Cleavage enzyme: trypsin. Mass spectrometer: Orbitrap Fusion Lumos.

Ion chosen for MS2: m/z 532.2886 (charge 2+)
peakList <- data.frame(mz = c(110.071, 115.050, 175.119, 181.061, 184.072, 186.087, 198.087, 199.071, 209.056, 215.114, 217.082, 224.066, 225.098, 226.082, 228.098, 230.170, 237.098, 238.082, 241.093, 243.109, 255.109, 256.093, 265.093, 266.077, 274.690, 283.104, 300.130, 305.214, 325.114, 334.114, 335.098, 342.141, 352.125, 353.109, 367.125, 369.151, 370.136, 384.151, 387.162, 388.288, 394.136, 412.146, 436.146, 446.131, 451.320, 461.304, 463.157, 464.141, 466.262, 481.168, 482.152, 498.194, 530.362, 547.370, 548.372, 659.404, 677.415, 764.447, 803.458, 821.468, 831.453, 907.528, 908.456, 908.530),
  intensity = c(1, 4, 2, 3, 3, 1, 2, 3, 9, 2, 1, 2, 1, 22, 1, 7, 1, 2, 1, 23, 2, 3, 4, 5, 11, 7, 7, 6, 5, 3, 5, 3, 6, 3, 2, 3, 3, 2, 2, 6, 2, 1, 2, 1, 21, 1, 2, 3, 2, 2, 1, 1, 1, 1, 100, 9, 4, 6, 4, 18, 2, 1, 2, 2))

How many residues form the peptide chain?
The peptide has 7 residues.

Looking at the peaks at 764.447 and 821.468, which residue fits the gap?
The residue matching the gap of 57.021 is glycine (G), residue mass 57.021.

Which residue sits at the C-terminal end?
K = lysine.

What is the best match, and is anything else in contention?
NQGSEPK[TMTpro]
Confidence: 99%

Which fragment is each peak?
- internal QG, 186.09
- internal SE-H2O, 199.07
- a2, 215.11
- internal SE, 217.08
- b2-H2O, 225.10
- b2-NH3, 226.08
- b2, 243.11
- b3-NH3, 283.10
- b3, 300.13
- tag ion, 305.21
- b4-H2O, 369.15
- b4-NH3, 370.14
- b4, 387.16
- y1, 451.32
- y6-H2O²⁺, 466.26
- b5-H2O, 498.19
- y2-H2O, 530.36
- y2, 548.37
- y3-H2O, 659.40
- y3, 677.42
- y4, 764.45
- y5-H2O, 803.46
- y5, 821.47

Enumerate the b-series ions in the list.
b2, b3 and b4.

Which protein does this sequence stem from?
Integrin alpha-6 (Itga6, Q61739), residues 541 to 547; number of other genes with the same peptide: 1.

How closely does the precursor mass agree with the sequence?
Compared with the calculated m/z (532.2888), the error amounts to -0.4 ppm.

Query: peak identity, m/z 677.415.
Ion: y3. m/z: 677.415. Corresponds to the last 3 residues (EPK), charge 1+.